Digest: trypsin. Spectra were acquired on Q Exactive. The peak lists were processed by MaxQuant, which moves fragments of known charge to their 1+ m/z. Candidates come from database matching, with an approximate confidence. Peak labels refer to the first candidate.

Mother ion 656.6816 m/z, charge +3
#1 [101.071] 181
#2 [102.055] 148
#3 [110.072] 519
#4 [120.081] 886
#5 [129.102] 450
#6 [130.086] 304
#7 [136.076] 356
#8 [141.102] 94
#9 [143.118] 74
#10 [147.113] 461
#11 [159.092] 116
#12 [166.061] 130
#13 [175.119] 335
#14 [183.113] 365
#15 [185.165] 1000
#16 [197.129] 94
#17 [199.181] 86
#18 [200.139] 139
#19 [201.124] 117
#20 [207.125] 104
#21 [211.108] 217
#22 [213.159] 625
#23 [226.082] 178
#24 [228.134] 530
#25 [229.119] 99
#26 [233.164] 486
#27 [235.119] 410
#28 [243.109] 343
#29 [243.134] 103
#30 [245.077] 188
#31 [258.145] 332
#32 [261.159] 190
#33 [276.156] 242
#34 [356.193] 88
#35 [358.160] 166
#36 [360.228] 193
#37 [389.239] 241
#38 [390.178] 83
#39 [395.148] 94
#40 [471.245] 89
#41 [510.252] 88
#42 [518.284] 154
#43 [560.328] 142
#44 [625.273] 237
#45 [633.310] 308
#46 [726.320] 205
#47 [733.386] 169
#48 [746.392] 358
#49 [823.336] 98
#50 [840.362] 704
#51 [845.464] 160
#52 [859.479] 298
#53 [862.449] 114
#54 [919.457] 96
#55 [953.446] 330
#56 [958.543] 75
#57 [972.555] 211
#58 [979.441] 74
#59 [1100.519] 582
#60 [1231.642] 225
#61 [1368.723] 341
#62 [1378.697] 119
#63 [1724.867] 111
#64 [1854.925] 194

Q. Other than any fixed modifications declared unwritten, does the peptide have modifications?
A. Yes. Modification list: carbamidomethylation on C7.

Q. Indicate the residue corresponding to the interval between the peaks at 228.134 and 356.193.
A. The spacing comes out at 128.059. That corresponds to glutamine (Q), residue mass 128.059.

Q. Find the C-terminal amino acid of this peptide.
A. Lysine [K].

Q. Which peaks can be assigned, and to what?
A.
m/z 147.113: y1 +K
m/z 276.156: y2 +E
m/z 389.239: y3 +I
m/z 518.284: y4 +E
m/z 633.310: y5 +D
m/z 746.392: y6 +L
m/z 859.479: y7 +L
m/z 972.555: y8 +L
m/z 1231.642: y10 +C(cam)V
m/z 1368.723: y11 +H
m/z 733.386: y12++ +P
m/z 1854.925: y15 +NQF
m/z 228.134: b2 +IN
m/z 356.193: b3 +Q
m/z 129.102: y1-H2O
m/z 130.086: y1-NH3
m/z 258.145: y2-H2O
m/z 862.449: y14-NH3++
m/z 919.457: y15-NH3++
m/z 211.108: b2-NH3
m/z 979.441: b8-NH3
m/z 200.139: a2
m/z 185.165: int VL-CO
m/z 201.124: int LD-CO
m/z 207.125: int PH-CO
m/z 213.159: int VL
m/z 229.119: int LD
m/z 235.119: int PH
m/z 243.109: int NQ
m/z 243.134: int EI
m/z 245.077: int DE
m/z 358.160: int LDE
m/z 390.178: int NQF
m/z 395.148: int PHC(cam)
m/z 471.245: int LLDE
m/z 510.252: int HC(cam)VL
m/z 101.071: immonium Q
m/z 102.055: immonium E
m/z 110.072: immonium H
m/z 120.081: immonium F

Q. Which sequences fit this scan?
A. {"INQFPHC(cam)VLLLDEIEK": "99%"}

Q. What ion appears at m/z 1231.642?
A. m/z: 1231.642 | Ion: y10 | Description: the last 10 residues (CVLLLDEIEK), charge 1+